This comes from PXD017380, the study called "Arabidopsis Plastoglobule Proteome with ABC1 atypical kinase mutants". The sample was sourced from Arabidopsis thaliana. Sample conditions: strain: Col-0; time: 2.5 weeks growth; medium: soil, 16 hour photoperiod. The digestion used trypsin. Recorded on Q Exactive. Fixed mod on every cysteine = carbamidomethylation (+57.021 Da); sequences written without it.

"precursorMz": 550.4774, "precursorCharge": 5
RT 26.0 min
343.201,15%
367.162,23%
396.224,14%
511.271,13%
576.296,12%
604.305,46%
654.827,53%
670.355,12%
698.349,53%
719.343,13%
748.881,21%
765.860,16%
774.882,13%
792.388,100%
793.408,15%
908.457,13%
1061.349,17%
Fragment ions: 343.201 (b3), 367.162 (internal-PPGD), 511.271 (y8++), 604.305 (y10++), 654.827 (y11++), 670.355 (y5), 698.349 (y12++), 748.881 (y13++), 792.388 (y14++), 908.457 (y7)
Rank 1: QLTPPGDQQTVSTSTGEITHHEEKK (confidence 0.90)
Modified residues: none
Monoisotopic mass: 2747.3362 Da
Error: +5.2 ppm
Backbone bonds with an ion: 9 of 24
Order not fixed by the main ion series: Q1-T3, P4-V11, G16-E17, T19-H20, H21-K25